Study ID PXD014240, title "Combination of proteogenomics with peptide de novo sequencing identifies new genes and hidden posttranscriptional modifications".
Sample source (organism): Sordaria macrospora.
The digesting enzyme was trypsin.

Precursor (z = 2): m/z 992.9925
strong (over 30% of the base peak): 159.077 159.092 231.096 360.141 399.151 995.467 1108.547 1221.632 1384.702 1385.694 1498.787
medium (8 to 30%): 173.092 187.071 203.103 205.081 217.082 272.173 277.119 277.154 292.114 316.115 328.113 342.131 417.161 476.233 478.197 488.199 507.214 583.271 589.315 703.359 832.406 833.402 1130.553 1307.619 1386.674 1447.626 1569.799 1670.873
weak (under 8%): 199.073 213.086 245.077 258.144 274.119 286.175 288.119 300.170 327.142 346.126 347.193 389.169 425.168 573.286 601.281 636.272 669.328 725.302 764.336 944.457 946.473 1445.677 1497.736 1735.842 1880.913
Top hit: AN[Deamidated]ETALYLLYENLEAEK
Chance of being right: 98%
PTMs: deamidation on N2; Chemical formula: C89H137N19O32; Error: +1.4 ppm; Backbone bonds with an ion: 13 of 16; From protein: K Homology domain-containing protein (SMACR_00067, A0A8S8ZHL5); Position in protein: 344-360; Stretches of unproven order: A1-N2, A15-K17
Assigned peaks: [(159.08, "a2"), (173.09, "internal TA"), (187.07, "b2"), (203.10, "internal ET-CO"), (213.09, "internal ET-H2O"), (217.08, "internal N[Deamidated]E-CO"), (231.10, "internal ET"), (245.08, "internal N[Deamidated]E"), (258.14, "y2-H2O"), (277.15, "internal LY"), (286.18, "internal TAL"), (288.12, "a3"), (316.12, "b3"), (328.11, "internal N[Deamidated]ET-H2O"), (346.13, "internal N[Deamidated]ET"), (347.19, "y3"), (389.17, "a4"), (399.15, "b4-H2O"), (417.16, "b4"), (476.23, "y4"), (488.20, "b5"), (573.29, "a6"), (583.27, "b6-H2O"), (589.32, "y5"), (601.28, "b6"), (703.36, "y6"), (764.34, "b7"), (832.41, "y7"), (995.47, "y8"), (1108.55, "y9"), (1221.63, "y10"), (1384.70, "y11")]